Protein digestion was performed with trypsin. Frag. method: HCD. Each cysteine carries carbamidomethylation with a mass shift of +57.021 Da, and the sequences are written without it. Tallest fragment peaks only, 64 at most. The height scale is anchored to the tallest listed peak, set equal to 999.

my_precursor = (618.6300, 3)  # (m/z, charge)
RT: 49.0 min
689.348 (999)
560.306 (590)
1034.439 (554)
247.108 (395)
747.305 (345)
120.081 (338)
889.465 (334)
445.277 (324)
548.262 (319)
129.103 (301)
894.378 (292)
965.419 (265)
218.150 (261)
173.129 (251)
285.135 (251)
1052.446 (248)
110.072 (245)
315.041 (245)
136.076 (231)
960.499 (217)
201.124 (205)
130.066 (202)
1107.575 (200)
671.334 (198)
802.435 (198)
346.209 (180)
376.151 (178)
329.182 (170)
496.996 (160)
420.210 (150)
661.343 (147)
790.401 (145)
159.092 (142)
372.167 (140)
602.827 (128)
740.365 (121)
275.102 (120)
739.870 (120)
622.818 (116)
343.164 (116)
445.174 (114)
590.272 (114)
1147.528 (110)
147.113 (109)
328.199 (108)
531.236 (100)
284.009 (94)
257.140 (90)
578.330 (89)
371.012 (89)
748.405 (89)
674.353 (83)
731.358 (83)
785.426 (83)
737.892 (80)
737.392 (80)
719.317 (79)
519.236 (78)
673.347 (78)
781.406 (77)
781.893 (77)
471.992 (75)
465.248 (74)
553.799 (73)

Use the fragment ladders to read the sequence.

The precursor ion at m/z 618.6300 carries charge 3+, so its neutral mass is 1852.868 Da.

y series, C-terminal residue first, counted from water plus a proton (19.018):
y1 147.113: +128.095 = K
y2 218.150: +71.037 = A
y3 346.209: +128.059 = Q
y4 445.277: +99.068 = V
y5 560.306: +115.029 = D
y6 689.348: +129.042 = E
y7 802.435: +113.087 = L/I
y8 889.465: +87.030 = S
y9 960.499: +71.034 = A
y10 1107.575: +147.076 = F
Between the last y ion and the whole peptide (MH+): 746.30 = an unread stretch

Beginning at a proton (1.007), read the b ions from the N-terminus:
b 275.102: +274.095 = an unread stretch
b 376.151: +101.049 = T
b 747.305: +371.154 = an unread stretch
b 894.378: +147.073 = F
b 965.419: +71.041 = A
b 1052.446: +87.027 = S

From these steps alone: [gap 274.095]T[gap 371.154]FASLEDVQAK. Mass does not tell L from I, so L stands for either.

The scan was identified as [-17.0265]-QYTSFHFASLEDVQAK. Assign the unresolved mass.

[-17.0265]-QY accounts for the 274.095 gap (calc. 274.095).
SFH accounts for the 371.154 gap (calc. 371.159).
Calculated mass 1852.863 Da; observed 1852.868 Da.

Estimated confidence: 0.99
Peaks accounted for: 110.072: H immonium | 120.081: F immonium | 129.103: y1-18 | 136.076: Y immonium | 147.113: y1 | 201.124: y2-17 | 218.150: y2 | 247.108: a2 | 257.140: FH-28 internal | 275.102: b2 | 285.135: FH internal | 328.199: y3-18 | 329.182: y3-17 | 343.164: DVQ internal | 346.209: y3 | 372.167: SFH internal | 376.151: b3 | 445.174: b4-18 | 445.277: y4 | 519.236: SFHF internal | 560.306: y5 | 622.818: y11^2 | 671.334: y6-18 | 689.348: y6 | 719.317: a6 | 731.358: y13-17^2 | 739.870: y13^2 | 740.365: y13^2 isotope | 747.305: b6 | 790.401: y14^2 | 802.435: y7 | 889.465: y8 | 894.378: b7 | 960.499: y9 | 965.419: b8 | 1034.439: b9-18 | 1052.446: b9 | 1107.575: y10 | 1147.528: b10-18